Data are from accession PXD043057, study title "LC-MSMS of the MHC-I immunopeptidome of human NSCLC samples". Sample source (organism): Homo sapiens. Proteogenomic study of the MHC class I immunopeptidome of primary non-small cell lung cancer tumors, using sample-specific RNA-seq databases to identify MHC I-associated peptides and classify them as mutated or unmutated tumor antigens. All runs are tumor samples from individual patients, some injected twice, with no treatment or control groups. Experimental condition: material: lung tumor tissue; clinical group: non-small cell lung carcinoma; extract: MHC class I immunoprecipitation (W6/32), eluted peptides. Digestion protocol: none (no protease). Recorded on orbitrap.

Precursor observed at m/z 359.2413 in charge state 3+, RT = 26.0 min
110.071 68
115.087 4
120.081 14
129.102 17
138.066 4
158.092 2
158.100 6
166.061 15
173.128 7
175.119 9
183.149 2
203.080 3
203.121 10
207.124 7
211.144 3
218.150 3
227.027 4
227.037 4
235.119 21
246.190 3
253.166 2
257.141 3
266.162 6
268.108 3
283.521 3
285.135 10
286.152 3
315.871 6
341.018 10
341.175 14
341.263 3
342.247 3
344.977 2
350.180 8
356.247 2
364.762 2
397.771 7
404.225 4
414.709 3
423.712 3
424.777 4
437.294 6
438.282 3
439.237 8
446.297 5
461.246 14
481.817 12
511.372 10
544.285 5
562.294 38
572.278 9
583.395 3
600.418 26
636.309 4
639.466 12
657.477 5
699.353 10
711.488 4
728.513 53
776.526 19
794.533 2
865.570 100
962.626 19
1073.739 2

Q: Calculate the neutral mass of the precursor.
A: In daltons, 1074.702, from (m/z − 1.00728) × 3.

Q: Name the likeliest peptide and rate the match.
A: LPHKLRIKA
Match confidence: near certain

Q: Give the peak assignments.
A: 110.071 [immonium H]; 183.149 [a2]; 207.124 [internal PH-CO]; 211.144 [b2]; 218.150 [y2]; 235.119 [internal PH]; 266.162 [internal HK]; 356.247 [y6-NH3^2]; 364.762 [y6^2]; 424.777 [y7-NH3^2]; 481.817 [y8^2]; 511.372 [internal KLRI]; 583.395 [y5-NH3]; 600.418 [y5]; 711.488 [y6-NH3]; 728.513 [y6]; 865.570 [y7]; 962.626 [y8]

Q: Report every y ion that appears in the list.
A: y2, y5, y6, y7 and y8.

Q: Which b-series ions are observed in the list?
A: b2.

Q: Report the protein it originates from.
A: Nuclear factor interleukin-3-regulated protein (NFIL3, Q16649), residues 323 to 331.